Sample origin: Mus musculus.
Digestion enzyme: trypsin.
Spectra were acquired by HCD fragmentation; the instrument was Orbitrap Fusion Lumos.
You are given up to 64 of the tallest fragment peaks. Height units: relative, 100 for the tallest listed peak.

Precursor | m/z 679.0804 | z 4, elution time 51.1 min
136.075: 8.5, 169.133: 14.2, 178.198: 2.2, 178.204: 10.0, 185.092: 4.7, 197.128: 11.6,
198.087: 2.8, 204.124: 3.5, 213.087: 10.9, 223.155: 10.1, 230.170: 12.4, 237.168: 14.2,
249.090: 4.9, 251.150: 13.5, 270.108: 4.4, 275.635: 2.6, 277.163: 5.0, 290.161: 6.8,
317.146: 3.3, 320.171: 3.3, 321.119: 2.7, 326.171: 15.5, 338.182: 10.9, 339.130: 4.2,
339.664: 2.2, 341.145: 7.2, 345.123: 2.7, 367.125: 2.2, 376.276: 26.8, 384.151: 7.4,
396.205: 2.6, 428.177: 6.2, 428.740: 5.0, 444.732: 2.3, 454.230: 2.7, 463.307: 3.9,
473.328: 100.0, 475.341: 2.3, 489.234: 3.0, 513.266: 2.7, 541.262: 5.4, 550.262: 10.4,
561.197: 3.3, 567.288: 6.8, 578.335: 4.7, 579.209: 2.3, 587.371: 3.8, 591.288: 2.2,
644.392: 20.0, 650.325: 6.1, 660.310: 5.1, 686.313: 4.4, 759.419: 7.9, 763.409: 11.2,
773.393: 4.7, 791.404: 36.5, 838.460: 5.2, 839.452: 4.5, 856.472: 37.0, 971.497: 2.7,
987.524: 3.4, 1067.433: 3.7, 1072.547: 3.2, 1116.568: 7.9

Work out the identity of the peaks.
- immonium Y, 136.075
- internal PV-CO, 169.133
- internal SP, 185.092
- internal PV, 197.128
- internal PD, 213.087
- a(2), 223.155
- tag ion, 230.170
- y(2)++, 237.168
- internal TM(ox), 249.090
- b(2), 251.150
- internal PDG, 270.108
- b(5)++, 275.635
- b(3)-H2O, 320.171
- internal PVE, 326.171
- b(3), 338.182
- b(6)++, 339.664
- internal PDQ, 341.145
- y(1), 376.276
- internal PDGN, 384.151
- b(7)++, 396.205
- internal SPDQ, 428.177
- y(6)++, 428.740
- b(8)++, 444.732
- internal PDQL, 454.230
- y(2), 473.328
- internal PVEY, 489.234
- b(5), 550.262
- y(3), 587.371
- y(4), 644.392
- b(6)-H2O, 660.310
- y(5), 759.419
- a(7), 763.409
- b(7)-H2O, 773.393
- b(7), 791.404
- y(6)-H2O, 838.460
- y(6)-NH3, 839.452
- y(6), 856.472
- y(7), 971.497
- b(9), 987.524
- y(8), 1072.547
- b(10), 1116.568

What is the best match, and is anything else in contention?
1) HISPDQLPVEYGGTM(ox)TDPDGNPK(tmt) (near certain)

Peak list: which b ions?
b2, b3, b5, b6, b7, b8, b9 and b10.

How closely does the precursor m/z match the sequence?
We calculate m/z 679.0799, so the error is +0.8 ppm.

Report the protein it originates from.
SEC14-like protein 2 (Sec14l2, Q99J08), residues 231 to 253.